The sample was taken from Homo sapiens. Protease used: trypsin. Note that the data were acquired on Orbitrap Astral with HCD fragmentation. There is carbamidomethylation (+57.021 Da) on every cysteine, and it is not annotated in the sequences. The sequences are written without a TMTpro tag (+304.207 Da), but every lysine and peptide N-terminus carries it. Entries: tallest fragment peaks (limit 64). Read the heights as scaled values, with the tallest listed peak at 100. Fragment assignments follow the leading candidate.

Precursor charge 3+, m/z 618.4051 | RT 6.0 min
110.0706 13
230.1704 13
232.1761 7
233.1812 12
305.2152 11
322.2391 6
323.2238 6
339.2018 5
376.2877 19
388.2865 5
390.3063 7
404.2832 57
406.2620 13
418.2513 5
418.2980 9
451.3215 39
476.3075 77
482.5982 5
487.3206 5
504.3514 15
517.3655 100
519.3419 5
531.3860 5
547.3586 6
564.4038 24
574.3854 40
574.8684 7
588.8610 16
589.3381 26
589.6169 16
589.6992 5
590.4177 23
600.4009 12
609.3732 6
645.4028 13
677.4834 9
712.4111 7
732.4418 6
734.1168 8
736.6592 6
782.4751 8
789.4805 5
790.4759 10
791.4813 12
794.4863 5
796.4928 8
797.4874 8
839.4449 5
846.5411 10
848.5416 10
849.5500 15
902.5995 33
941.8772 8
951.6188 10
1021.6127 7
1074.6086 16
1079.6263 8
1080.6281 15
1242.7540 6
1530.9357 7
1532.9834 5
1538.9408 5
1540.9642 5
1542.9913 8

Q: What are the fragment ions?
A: 305.22 [whole tag], 339.20 [int. PQL], 451.32 [y1], 476.31 [b3 2+], 564.40 [y2], 588.86 [b5 2+], 645.40 [b6 2+], 677.48 [y3], 902.60 [y5], 951.62 [b3]

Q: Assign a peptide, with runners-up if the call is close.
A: KVDPQLLK (prob. 90%)

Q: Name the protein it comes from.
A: Spatacsin (SPG11, Q96JI7), residues 1110 to 1117.

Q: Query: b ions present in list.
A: b3, b5 and b6.

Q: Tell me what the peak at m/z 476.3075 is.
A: Ion b3 2+ is the peak at m/z 476.3075: the first 3 residues (KVD), charge 2+.